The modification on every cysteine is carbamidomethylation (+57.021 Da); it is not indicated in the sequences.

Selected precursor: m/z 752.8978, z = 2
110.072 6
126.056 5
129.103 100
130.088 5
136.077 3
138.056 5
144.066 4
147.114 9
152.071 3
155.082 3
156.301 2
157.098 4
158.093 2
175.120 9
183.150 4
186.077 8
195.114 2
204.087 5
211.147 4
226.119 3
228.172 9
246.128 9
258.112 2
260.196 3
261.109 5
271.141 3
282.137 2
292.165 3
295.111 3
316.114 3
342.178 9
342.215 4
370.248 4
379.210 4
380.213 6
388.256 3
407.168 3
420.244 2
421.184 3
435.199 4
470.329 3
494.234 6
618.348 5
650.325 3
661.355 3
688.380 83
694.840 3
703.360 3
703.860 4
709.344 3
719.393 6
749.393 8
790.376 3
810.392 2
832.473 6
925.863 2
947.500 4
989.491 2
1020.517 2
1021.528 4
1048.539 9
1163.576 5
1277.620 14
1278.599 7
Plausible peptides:
- VKNDTDLTTEQLK (prob. 99%)
Formula: C63H109N17O25
Calculated mass: 1503.7781 Da
Mass error: +2.0 ppm
Protein match: Pyruvate, phosphate dikinase (ppsA, Q1Q177)
Location: 170-182
Order taken from the database: T9-E10
Annotation: y1 147.11 | y2 260.20 | y3 388.26 | y5 618.35 | y6 719.39 | y7 832.47 | y8 947.50 | y9 1048.54 | y10 1163.58 | y11 1277.62 | y12 2+ 703.36 | b2 228.17 | b3 342.22 | y1-H2O 129.10 | y1-NH3 130.09 | y12-NH3 2+ 694.84 | b2-NH3 211.15 | y12 2+ M+1 703.86

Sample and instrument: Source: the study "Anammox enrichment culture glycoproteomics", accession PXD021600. Organisms in this study: Candidatus Kuenenia stuttgartensis and Candidatus Brocadia sapporoensis. Sample details: material: enrichment culture biomass. Proteolytic enzyme: trypsin. The fragmentation method was HCD, and the measurements were made on Q Exactive.